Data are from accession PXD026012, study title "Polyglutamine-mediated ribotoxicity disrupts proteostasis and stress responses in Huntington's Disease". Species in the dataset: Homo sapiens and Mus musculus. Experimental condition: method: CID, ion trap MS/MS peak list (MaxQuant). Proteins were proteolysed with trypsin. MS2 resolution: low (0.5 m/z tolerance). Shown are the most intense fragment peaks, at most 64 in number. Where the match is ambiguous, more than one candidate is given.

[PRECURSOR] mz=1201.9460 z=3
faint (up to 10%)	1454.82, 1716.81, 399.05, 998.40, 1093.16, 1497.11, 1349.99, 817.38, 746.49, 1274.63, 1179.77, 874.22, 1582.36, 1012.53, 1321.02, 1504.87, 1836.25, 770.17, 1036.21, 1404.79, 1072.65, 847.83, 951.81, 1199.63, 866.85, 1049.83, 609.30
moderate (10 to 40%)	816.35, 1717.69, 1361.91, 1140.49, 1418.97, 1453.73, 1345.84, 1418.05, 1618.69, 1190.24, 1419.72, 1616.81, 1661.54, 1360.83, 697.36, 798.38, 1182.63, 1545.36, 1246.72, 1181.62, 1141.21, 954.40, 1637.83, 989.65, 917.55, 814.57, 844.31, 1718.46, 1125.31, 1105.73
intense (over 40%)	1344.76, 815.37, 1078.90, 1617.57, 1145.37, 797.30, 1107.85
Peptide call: (+43.01)-QLSPTEAFPVLVGDMDNSGSLNAQVIHQLGPGLR
Estimated probability: 35%
Explained peaks:
y(11)++: 609.30
b(7): 770.17
y(17)++: 874.22
b(8): 917.55
y(29)+++: 1012.53
b(20)-H2O++: 1036.21
y(22)++: 1140.49
y(33)+++: 1145.37
y(11)-H2O: 1199.63
y(27)++: 1418.05
y(28)++: 1453.73
b(28)++: 1497.11
y(31)++: 1616.81
y(33)++: 1716.81